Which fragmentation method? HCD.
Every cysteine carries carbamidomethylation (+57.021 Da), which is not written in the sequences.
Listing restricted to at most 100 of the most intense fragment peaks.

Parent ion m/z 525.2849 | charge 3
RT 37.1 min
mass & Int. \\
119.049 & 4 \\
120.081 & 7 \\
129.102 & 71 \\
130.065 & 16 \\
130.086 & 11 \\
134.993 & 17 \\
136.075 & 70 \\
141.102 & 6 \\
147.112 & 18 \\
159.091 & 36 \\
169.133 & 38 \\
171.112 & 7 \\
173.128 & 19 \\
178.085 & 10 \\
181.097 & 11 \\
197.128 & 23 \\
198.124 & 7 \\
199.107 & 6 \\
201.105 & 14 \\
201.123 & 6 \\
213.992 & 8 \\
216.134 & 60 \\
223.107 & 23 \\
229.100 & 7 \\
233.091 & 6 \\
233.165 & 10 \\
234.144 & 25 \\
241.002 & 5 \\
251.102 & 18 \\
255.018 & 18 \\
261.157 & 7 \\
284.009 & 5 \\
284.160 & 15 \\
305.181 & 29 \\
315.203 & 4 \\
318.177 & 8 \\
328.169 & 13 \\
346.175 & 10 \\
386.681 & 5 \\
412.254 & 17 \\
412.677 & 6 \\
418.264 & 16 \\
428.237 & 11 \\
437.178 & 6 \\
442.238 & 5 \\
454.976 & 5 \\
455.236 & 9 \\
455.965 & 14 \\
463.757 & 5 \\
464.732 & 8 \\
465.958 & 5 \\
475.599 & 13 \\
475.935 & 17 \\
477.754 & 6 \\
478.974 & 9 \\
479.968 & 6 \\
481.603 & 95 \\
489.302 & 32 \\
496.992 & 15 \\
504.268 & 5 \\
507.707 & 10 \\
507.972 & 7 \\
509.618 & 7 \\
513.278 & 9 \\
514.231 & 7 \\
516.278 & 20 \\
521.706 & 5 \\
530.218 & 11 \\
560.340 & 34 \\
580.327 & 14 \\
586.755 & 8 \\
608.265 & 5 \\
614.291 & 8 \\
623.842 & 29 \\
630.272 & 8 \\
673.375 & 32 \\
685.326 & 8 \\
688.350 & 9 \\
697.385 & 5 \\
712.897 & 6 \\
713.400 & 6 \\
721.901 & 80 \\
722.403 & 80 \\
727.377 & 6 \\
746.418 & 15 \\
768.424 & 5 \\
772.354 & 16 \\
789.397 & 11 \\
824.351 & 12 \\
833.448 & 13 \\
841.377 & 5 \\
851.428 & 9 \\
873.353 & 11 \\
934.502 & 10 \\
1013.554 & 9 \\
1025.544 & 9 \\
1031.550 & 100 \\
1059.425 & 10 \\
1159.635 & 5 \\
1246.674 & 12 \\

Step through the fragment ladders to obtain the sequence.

The 3+ precursor ion, m/z 525.2849, has neutral mass 1572.833 Da.

The y-ion series, read from the C-terminus, with a start of 19.018 (water plus a proton):
y1 147.112: +128.094 = K
y2 234.144: +87.032 = S
y3 305.181: +71.037 = A
y4 418.264: +113.083 = L/I
y5 489.302: +71.038 = A
y6 560.340: +71.038 = A
y7 746.418: +186.078 = W
y8 833.448: +87.030 = S
y9 934.502: +101.054 = T
y10 1031.550: +97.048 = P
y11 1159.635: +128.085 = K
y12 1246.674: +87.039 = S
From the final y ion to the full peptide (MH+): 327.17 = unidentified residues

b ladder, starting at 1.007 for a proton, read from the N-terminus:
b2 229.100: +228.093 = a gap consistent with D + L/I, or E + V, or M + P, or N + N
b3 328.169: +99.069 = V

Reading, N- to C-terminus: [gap 228.093]VSKPTSWAALASK (unresolved stretches are given as masses). Leu and Ile weigh the same, so both are written L.

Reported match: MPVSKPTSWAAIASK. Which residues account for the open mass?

The gap of 228.093 is MP, calculated 228.093.
Whole peptide: calculated 1572.833 Da, measured 1572.833.

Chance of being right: 0.99
Fragment assignments: 129.102 [y1-H2O]; 130.086 [y1-NH3]; 147.112 [y1]; 159.091 [W immonium]; 201.105 [a2]; 201.123 [y4-NH3++]; 216.134 [y2-H2O]; 229.100 [b2]; 234.144 [y2]; 284.160 [internal-PVS]; 305.181 [y3]; 315.203 [internal-VSK]; 328.169 [b3]; 412.254 [internal-PVSK]; 418.264 [y4]; 481.603 [y14+++]; 489.302 [y5]; 516.278 [y10++]; 560.340 [y6]; 580.327 [y11++]; 614.291 [internal-PTSWAA]; 623.842 [y12++]; 673.375 [y13++]; 712.897 [y14-H2O++]; 713.400 [y14-H2O++ isotope]; 721.901 [y14++]; 722.403 [y14++ isotope]; 746.418 [y7]; 833.448 [y8]; 934.502 [y9]; 1031.550 [y10]; 1159.635 [y11]; 1246.674 [y12]